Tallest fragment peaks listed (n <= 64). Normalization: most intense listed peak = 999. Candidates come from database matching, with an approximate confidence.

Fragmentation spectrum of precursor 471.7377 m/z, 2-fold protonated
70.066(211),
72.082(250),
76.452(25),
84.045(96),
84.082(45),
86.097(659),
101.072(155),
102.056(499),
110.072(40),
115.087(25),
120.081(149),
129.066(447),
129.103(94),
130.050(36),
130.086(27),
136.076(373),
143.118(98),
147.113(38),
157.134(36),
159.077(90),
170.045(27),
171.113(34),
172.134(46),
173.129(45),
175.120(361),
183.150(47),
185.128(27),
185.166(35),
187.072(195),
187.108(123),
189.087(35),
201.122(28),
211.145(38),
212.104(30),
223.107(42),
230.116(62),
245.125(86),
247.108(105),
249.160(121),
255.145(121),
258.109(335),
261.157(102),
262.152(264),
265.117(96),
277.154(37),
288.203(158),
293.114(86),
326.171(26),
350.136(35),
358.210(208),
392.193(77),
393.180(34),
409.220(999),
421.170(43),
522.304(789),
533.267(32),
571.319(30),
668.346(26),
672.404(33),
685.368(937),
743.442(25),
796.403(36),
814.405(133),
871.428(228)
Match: AGEYIFSR
Confidence in the match: 0.99
Mods: none | Formula: C43H63N11O13 | Monoisotopic mass: 941.4607 Da | Mass error: +0.2 ppm | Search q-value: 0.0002 | From protein: methylmalonate-semialdehyde dehydrogenase (CoA acylating) (SMACR_04851, A0A8S8ZY10) | Taxon: Sordaria macrospora | Precursor neutral mass: 941.461 Da | Residues the ladder does not order: none
Explained peaks: y1 = 175.120, y2 = 262.152, y3 = 409.220, y4 = 522.304, y5 = 685.368, y6 = 814.405, y7 = 871.428, b2 = 129.066, b3 = 258.109, b4 = 421.170, y2-NH3 = 245.125, y3-NH3 = 392.193, y5-NH3 = 668.346, y6-H2O = 796.403, a2 = 101.072, a3 = 230.116, a4 = 393.180, GE-CO internal = 159.077, GE internal = 187.072, YI-CO internal = 249.160, EY-CO internal = 265.117, YI internal = 277.154, EY internal = 293.114, GEY internal = 350.136, immonium E-H2O = 84.045, immonium L/I = 86.097, immonium E = 102.056, immonium F = 120.081, immonium Y = 136.076

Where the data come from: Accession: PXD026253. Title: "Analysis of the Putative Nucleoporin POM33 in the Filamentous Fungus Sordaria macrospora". The sample comes from Sordaria macrospora. Recorded for this sample: material: mycelium; medium: biomalt maize medium (BMM), liquid; time: 3 days growth; extract: anti-TagRFP-T pulldown, in-gel tryptic digest. Proteolytic enzyme: trypsin. The instrument used was Q Exactive HF. Fragment peaks have been charge-reduced to 1+ wherever their charge could be determined.